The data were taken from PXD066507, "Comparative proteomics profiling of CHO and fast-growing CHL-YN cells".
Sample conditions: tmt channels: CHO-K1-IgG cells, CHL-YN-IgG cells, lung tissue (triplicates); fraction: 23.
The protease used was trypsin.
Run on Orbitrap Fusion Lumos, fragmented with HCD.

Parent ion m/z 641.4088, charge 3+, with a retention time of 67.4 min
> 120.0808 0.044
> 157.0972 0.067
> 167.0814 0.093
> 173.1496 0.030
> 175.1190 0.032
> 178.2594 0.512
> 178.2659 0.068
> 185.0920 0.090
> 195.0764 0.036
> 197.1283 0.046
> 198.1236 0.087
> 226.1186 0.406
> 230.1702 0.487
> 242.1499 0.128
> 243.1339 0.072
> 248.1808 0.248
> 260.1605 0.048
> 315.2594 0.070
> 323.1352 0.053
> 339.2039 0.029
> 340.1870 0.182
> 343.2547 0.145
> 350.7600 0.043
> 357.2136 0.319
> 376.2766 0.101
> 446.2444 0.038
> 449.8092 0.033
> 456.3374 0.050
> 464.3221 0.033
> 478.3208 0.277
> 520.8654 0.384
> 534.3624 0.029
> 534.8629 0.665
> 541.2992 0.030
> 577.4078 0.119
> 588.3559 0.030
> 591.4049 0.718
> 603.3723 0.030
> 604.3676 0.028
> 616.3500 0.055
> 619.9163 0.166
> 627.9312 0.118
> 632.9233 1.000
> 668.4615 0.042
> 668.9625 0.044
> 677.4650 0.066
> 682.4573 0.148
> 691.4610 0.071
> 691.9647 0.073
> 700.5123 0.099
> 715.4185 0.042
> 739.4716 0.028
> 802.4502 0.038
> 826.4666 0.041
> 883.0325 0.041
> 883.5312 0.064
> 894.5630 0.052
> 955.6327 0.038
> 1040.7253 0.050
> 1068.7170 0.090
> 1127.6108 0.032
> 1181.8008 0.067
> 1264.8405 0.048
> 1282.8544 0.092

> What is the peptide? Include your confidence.
1. [TMT6plex]-IK[TMT6plex]PTGLLTVPSPQI (99%)

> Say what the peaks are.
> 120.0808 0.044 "n/a"
> 157.0972 0.067 "int PS-CO"
> 167.0814 0.093 "int PS-H2O"
> 173.1496 0.030 "n/a"
> 175.1190 0.032 "n/a"
> 178.2594 0.512 "n/a"
> 178.2659 0.068 "n/a"
> 185.0920 0.090 "int PS"
> 195.0764 0.036 "n/a"
> 197.1283 0.046 "int VP"
> 198.1236 0.087 "int PQ-CO"
> 226.1186 0.406 "int PQ"
> 230.1702 0.487 "cleaved tag"
> 242.1499 0.128 "y2-H2O"
> 243.1339 0.072 "y2-NH3"
> 248.1808 0.248 "n/a"
> 260.1605 0.048 "y2"
> 315.2594 0.070 "a1"
> 323.1352 0.053 "n/a"
> 339.2039 0.029 "y3-H2O"
> 340.1870 0.182 "y3-NH3"
> 343.2547 0.145 "b1"
> 350.7600 0.043 "b2²⁺"
> 357.2136 0.319 "y3"
> 376.2766 0.101 "n/a"
> 446.2444 0.038 "n/a"
> 449.8092 0.033 "b4²⁺"
> 456.3374 0.050 "n/a"
> 464.3221 0.033 "n/a"
> 478.3208 0.277 "b5²⁺"
> 520.8654 0.384 "n/a"
> 534.3624 0.029 "n/a"
> 534.8629 0.665 "b6²⁺"
> 541.2992 0.030 "y5"
> 577.4078 0.119 "n/a"
> 588.3559 0.030 "n/a"
> 591.4049 0.718 "b7²⁺"
> 603.3723 0.030 "n/a"
> 604.3676 0.028 "n/a"
> 616.3500 0.055 "n/a"
> 619.9163 0.166 "n/a"
> 627.9312 0.118 "n/a"
> 632.9233 1.000 "b8-H2O²⁺"
> 668.4615 0.042 "n/a"
> 668.9625 0.044 "n/a"
> 677.4650 0.066 "n/a"
> 682.4573 0.148 "b9-H2O²⁺"
> 691.4610 0.071 "b9²⁺"
> 691.9647 0.073 "b9²⁺ iso1"
> 700.5123 0.099 "b2"
> 715.4185 0.042 "n/a"
> 739.4716 0.028 "n/a"
> 802.4502 0.038 "n/a"
> 826.4666 0.041 "n/a"
> 883.0325 0.041 "n/a"
> 883.5312 0.064 "n/a"
> 894.5630 0.052 "n/a"
> 955.6327 0.038 "b5"
> 1040.7253 0.050 "a6"
> 1068.7170 0.090 "b6"
> 1127.6108 0.032 "n/a"
> 1181.8008 0.067 "b7"
> 1264.8405 0.048 "b8-H2O"
> 1282.8544 0.092 "b8"

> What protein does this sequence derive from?
TBC domain-containing protein kinase-like protein (H671_1g1746, A0A061IQ33), residues 952 to 965.

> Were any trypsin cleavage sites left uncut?
Zero missed sites.

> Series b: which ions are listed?
b1, b2, b4, b5, b6, b7, b8 and b9.

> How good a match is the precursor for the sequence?
The calculated m/z equals 641.4079; accordingly, the error equals +1.5 ppm.